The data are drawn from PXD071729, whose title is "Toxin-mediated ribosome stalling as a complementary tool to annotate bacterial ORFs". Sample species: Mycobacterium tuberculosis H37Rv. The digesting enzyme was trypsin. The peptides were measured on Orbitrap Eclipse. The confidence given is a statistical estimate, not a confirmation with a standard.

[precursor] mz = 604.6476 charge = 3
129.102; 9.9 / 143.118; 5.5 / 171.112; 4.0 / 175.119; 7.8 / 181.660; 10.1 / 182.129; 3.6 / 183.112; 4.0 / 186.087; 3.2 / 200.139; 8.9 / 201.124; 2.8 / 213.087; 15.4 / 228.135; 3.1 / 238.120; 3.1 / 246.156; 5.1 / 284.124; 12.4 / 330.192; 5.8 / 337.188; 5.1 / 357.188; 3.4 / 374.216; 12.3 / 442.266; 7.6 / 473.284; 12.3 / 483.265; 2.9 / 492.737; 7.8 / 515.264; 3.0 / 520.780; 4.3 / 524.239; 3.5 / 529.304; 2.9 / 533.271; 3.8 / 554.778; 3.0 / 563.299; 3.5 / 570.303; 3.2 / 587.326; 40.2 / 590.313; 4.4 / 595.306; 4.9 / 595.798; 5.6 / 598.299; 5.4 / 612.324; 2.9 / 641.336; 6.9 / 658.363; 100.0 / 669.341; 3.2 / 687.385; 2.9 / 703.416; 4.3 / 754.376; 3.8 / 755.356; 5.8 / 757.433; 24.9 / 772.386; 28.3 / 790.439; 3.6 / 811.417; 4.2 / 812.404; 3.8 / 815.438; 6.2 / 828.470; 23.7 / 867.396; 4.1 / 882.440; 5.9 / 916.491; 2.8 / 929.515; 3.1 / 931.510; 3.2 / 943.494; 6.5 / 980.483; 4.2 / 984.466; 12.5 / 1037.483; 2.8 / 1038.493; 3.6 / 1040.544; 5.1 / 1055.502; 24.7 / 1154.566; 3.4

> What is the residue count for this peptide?
A total of 17 residues.

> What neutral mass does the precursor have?
M = (m/z − 1.00728) × 3 = 1810.921 Da.

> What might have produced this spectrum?
AKIESENPDAVANVQAR (0.98)

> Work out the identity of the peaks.
143.118 [int(AV-CO)], 171.112 [int(AV)], 175.119 [y1+], 182.129 [b2-H2O+], 183.112 [b2-NH3+], 186.087 [int(AN)], 200.139 [b2+], 213.087 [int(PD)], 228.135 [int(VQ)], 246.156 [y2+], 284.124 [int(PDA)], 357.188 [y3-NH3+], 374.216 [y3+], 442.266 [b4+], 473.284 [y4+], 492.737 [b9++], 520.780 [y10++], 529.304 [b5+], 570.303 [y5-NH3+], 587.326 [y5+], 641.336 [y6-NH3+], 658.363 [y6+], 754.376 [b7-H2O+], 755.356 [b7-NH3+], 757.433 [y7+], 772.386 [b7+], 828.470 [y8+], 943.494 [y9+], 984.466 [b9+], 1037.483 [b10-H2O+], 1038.493 [b10-H2O+ 13C], 1040.544 [y10+], 1055.502 [b10+], 1154.566 [b11+]

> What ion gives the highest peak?
The m/z 658.363 peak is y6+, meaning the last 6 residues (ANVQAR), charge 1+.

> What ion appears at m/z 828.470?
You are looking at y8+ at m/z 828.470, which corresponds to the last 8 residues (AVANVQAR), charge 1+.

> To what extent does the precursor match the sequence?
theoretical_mz=604.6464; error=+2.0 ppm.

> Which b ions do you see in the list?
b2, b4, b5, b7, b9, b10 and b11.